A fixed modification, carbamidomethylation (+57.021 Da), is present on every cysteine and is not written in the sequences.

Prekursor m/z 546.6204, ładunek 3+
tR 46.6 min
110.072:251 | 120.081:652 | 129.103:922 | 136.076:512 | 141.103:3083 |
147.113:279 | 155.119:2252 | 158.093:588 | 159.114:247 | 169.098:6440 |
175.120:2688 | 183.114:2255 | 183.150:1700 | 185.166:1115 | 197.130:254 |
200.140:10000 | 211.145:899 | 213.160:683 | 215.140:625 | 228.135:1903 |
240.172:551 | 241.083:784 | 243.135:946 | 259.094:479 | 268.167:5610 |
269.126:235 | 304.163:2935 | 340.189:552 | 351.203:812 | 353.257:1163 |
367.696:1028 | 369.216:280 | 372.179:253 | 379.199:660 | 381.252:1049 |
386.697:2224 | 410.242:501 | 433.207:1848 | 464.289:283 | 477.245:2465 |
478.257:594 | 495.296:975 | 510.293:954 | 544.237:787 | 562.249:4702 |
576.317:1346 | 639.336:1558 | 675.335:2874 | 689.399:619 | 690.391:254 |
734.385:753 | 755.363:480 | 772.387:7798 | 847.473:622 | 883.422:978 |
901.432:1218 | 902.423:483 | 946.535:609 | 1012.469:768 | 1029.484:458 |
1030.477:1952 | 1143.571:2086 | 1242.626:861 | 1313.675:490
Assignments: 175.120 -> y1, 304.163 -> y2, 433.207 -> y3, 562.249 -> y4, 675.335 -> y5, 772.387 -> y6, 386.697 -> y6++, 901.432 -> y7, 1030.477 -> y8, 1242.626 -> y10, 1313.675 -> y11, 228.135 -> b2, 495.296 -> b5, 158.093 -> y1-NH3, 544.237 -> y4-H2O, 755.363 -> y6-NH3, 883.422 -> y7-H2O, 1012.469 -> y8-H2O, 379.199 -> b4-NH3, 200.140 -> a2, 141.103 -> int. PA-CO, 169.098 -> int. PA, 183.150 -> int. IP-CO, 185.166 -> int. VI-CO, 211.145 -> int. IP, 213.160 -> int. VI, 215.140 -> int. IE-CO, 241.083 -> int. EQ(+0.98)-H2O, 243.135 -> int. IE, 259.094 -> int. EQ(+0.98), 268.167 -> int. PAV, 340.189 -> int. Q(+0.98)PL, 372.179 -> int. IEQ(+0.98), 381.252 -> int. IPAV, 510.293 -> int. PAVIE, 639.336 -> int. PAVIEQ(+0.98)
Possible identities: {"NIPAVIEQ(+0.98)PLEEER": "near certain"}
Intensity explained: 76%
Residues whose order the peaks leave open: N1-I2

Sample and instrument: Species: Homo sapiens. The proteins were cleaved with trypsin. How were the ions fragmented? By HCD.